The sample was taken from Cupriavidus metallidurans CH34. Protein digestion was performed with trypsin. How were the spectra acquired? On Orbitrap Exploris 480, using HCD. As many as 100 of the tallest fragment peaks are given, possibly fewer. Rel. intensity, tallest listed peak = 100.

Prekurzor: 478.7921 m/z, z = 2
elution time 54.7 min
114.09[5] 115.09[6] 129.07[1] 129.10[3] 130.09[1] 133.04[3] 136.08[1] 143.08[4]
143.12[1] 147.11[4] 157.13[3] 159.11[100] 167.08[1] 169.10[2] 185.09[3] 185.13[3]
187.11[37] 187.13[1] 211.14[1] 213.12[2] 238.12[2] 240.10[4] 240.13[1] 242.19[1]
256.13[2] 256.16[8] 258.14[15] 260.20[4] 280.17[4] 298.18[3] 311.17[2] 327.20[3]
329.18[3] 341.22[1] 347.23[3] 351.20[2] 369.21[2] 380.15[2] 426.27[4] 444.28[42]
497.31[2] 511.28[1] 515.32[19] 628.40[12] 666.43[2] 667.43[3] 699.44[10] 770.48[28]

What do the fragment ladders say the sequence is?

Neutral precursor mass: 955.570 Da, from m/z 478.7921 at charge 2+.

y-ion series, C-terminus onward, starting at 19.018 (water plus a proton):
y1 147.11: +128.09 = K
y2 260.20: +113.09 = L/I
y3 347.23: +87.03 = S
y4 444.28: +97.05 = P
y5 515.32: +71.04 = A
y6 628.40: +113.08 = L/I
y7 699.44: +71.04 = A
y8 770.48: +71.04 = A
MH+ minus the last y ion: 186.10 = perhaps W, or S + V (order unknown)

The b series is read from the N-terminus and starts from a proton (1.007):
b2 187.11: +186.10 = perhaps S + V (order unknown)
b3 258.14: +71.03 = A
b4 329.18: +71.04 = A

Combined: [186.10]AALAPSLK. These steps give only the mass of each gap. L is written for L/I.

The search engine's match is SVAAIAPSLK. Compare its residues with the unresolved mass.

186.10 Da is SV, whose residues add up to 186.100.
Its calculated mass is 955.570 Da, and the precursor gives 955.570.

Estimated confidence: 0.99
What each peak is: int AA-CO at 115.09; y1-H2O at 129.10; y1-NH3 at 130.09; int AA at 143.08; y1 at 147.11; int AI-CO at 157.13; a2 at 159.11; int PS-H2O at 167.08; b2-H2O at 169.10; int PS at 185.09; int AI at 185.13; b2 at 187.11; int APS-H2O at 238.12; b3-H2O at 240.13; y2-H2O at 242.19; int APS at 256.13; int AAI at 256.16; b3 at 258.14; y2 at 260.20; int PSL-H2O at 280.17; int PSL at 298.18; b4-H2O at 311.17; int AAIA at 327.20; b4 at 329.18; y7-H2O^2 at 341.22; y3 at 347.23; int IAPS at 369.21; y4-H2O at 426.27; y4 at 444.28; y5-H2O at 497.31; y5 at 515.32; y6 at 628.40; y7 at 699.44; y8 at 770.48